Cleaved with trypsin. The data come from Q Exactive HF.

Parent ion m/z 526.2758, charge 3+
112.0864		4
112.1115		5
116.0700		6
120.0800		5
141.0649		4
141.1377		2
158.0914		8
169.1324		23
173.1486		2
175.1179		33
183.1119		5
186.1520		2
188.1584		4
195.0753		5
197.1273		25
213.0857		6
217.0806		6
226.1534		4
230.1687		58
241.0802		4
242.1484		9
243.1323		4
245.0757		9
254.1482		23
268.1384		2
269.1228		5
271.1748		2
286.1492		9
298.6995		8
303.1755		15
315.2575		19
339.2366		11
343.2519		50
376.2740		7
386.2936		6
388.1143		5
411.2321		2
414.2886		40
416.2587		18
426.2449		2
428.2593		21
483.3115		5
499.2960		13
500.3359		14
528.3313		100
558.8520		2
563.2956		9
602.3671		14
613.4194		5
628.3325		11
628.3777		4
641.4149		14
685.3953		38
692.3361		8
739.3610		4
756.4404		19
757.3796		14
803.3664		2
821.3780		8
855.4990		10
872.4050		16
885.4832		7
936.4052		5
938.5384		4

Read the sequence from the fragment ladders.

The precursor is at m/z 526.2758, its charge is 3+, and its neutral mass is 1575.806 Da.

y series, C-terminal end first, starting from the mass of water plus a proton (19.018):
y1 175.1179: +156.1001 = R
y2 303.1755: +128.0576 = Q
y3 416.2587: +113.0832 = L/I
y4 563.2956: +147.0369 = M(+15.99)
y5 692.3361: +129.0405 = E
y6 821.3780: +129.0419 = E
y7 936.4052: +115.0272 = D
Subtracting the last y ion from MH+: 640.41 = unidentified residues

b series, N-terminal residue first, counted from a proton (1.007):
b1 343.2519: +342.2446 = L/I with the terminal +229.16
b2 414.2886: +71.0367 = A
b3 528.3313: +114.0427 = N
b4 641.4149: +113.0836 = L/I
b5 756.4404: +115.0255 = D
b6 885.4832: +129.0428 = E

The match is [+229.1629]-LANIDEEM[+15.9949]LQR (calculated mass 1575.813 Da). Telling L from I takes more than these masses.

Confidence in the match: 0.99
Fragment matches:
b3	528.33
whole tag	230.17
b1	343.25
b2	414.29
y1	175.12
a1	315.26
b5	756.44
y3	416.26
y7-64	872.41
y2	303.18
a3	500.34
y6-64	757.38
b4	641.41
y4-64	499.30
internal DE	245.08
y2-17	286.15
internal LQ	242.15
y4	563.30
y6	821.38
y5	692.34
y1-17	158.09
b6	885.48
a2	386.29
internal DE-28	217.08
y7	936.41
a4	613.42
imm. R-17	112.09
y6-18	803.37